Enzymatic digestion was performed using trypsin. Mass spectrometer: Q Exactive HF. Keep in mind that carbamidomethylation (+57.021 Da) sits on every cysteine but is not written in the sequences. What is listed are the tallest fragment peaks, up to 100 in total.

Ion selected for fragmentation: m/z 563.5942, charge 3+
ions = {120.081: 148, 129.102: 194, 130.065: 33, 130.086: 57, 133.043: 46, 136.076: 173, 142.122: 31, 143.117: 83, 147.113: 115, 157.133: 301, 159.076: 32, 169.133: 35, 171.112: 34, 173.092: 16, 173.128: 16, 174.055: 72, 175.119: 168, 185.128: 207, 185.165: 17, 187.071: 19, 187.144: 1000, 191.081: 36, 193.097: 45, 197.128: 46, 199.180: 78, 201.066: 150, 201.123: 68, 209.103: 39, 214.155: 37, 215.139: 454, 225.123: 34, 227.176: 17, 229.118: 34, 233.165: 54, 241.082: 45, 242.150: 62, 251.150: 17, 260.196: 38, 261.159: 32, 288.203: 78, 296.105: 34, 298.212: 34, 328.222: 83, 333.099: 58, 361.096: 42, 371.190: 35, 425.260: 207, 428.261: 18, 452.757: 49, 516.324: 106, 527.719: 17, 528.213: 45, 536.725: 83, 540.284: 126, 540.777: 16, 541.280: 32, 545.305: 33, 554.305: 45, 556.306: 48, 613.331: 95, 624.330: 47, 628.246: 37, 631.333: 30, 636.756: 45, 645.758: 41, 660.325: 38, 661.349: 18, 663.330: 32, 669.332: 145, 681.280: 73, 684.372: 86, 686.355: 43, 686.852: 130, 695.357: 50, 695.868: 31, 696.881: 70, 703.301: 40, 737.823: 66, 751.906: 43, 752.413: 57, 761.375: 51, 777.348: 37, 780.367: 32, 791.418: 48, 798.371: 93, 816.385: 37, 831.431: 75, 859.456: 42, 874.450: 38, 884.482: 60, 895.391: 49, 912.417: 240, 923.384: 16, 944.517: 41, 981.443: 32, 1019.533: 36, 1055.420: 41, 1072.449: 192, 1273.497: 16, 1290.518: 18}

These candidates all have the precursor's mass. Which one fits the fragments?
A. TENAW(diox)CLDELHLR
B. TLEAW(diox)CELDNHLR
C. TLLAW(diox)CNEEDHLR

C, namely TLLAW(diox)CNEEDHLR.

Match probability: 90%
Fragment annotation: Imm-C(cam) at 133.043 | internal LA-CO at 157.133 | y1 at 175.119 | internal LA at 185.128 | a2 at 187.144 | b2-H2O at 197.128 | internal LL-CO at 199.180 | b2 at 215.139 | internal LL at 227.176 | internal HL at 251.150 | y2 at 288.203 | internal LLA at 298.212 | b3 at 328.222 | y3 at 425.260 | y8-H2O^2 at 527.719 | y8-NH3^2 at 528.213 | y8^2 at 536.725 | y4 at 540.284 | y9-H2O^2 at 636.756 | y9^2 at 645.758 | y5 at 669.332 | y10^2 at 681.280 | y11^2 at 737.823 | b6 at 777.348 | y6-H2O at 780.367 | y6 at 798.371 | y7-NH3 at 895.391 | y7 at 912.417 | y8-NH3 at 1055.420 | y8 at 1072.449 | y9-NH3 at 1273.497 | y9 at 1290.518